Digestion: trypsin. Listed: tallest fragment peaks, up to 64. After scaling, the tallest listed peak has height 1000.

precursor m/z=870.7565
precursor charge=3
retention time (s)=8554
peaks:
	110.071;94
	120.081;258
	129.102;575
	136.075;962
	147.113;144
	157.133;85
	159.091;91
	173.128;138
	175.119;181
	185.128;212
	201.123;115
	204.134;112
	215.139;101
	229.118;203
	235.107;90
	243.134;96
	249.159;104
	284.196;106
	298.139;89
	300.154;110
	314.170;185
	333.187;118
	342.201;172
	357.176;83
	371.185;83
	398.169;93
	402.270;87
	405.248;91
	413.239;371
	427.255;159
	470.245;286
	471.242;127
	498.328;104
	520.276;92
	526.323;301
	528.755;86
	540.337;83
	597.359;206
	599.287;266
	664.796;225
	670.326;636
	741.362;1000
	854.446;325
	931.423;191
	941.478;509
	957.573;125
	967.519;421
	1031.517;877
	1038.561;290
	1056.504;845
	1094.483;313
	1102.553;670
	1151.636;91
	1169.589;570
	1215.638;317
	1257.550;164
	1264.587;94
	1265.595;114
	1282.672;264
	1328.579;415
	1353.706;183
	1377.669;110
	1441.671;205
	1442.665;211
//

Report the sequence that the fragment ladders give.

The neutral mass calculated from the precursor m/z 870.7565 and charge 3+ is 2609.248 Da.

Reading from the C-terminal end, the y series starts at water plus a proton (19.018):
y1 175.119: +156.101 = R
y3 333.187: +158.068 = perhaps A + S, or G + T (order unknown)
y4 470.245: +137.058 = H
y5 599.287: +129.042 = E
y6 670.326: +71.039 = A
y7 741.362: +71.036 = A
y8 854.446: +113.084 = L/I
y9 941.478: +87.032 = S
y10 1056.504: +115.026 = D
y11 1169.589: +113.085 = L/I
y12 1282.672: +113.083 = L/I
y13 1353.706: +71.034 = A
Taking the last y ion from MH+ leaves 1256.55 = residues left unassigned

Beginning at a proton (1.007), read the b ions from the N-terminus:
b 405.248: +404.241 = residues left unassigned
b 520.276: +115.028 = D
b 931.423: +411.147 = residues left unassigned
b 1094.483: +163.060 = Y
b 1257.550: +163.067 = Y
b 1328.579: +71.029 = A
b 1441.671: +113.092 = L/I

Putting the steps together: {404.241}D{411.147}YYALLDSLAAEH{158.068}R. This is not a full sequence. Each L may be isoleucine.

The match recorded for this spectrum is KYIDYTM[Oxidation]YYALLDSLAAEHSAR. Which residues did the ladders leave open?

404.241 = KYI (calculated 404.242)
411.147 = YTM[Oxidation] (calculated 411.146)
158.068 = SA (calculated 158.069)
Calculated mass 2609.247 Da; observed 2609.248 Da.

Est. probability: 99%
Ion assignments: {"110.071": "H immonium", "136.075": "Y immonium", "157.133": "int(AL-CO)", "173.128": "int(SL-CO)", "175.119": "y1", "185.128": "int(AL)", "201.123": "int(SL)", "229.118": "int(ID)", "235.107": "int(YA)", "333.187": "y3", "342.201": "int(LLD)", "371.185": "y7(2+)", "398.169": "int(YYA)", "405.248": "b3", "413.239": "int(ALLD)", "470.245": "y4", "471.242": "y9(2+)", "520.276": "b4", "528.755": "y10(2+)", "599.287": "y5", "664.796": "b10(2+)", "670.326": "y6", "741.362": "y7", "854.446": "y8", "931.423": "b7", "941.478": "y9", "1056.504": "y10", "1094.483": "b8", "1169.589": "y11", "1257.550": "b9", "1264.587": "b10-CH4SO", "1265.595": "b10-CH4SO 13C", "1282.672": "y12", "1328.579": "b10", "1353.706": "y13", "1377.669": "b11-CH4SO", "1441.671": "b11", "1442.665": "b11 13C"}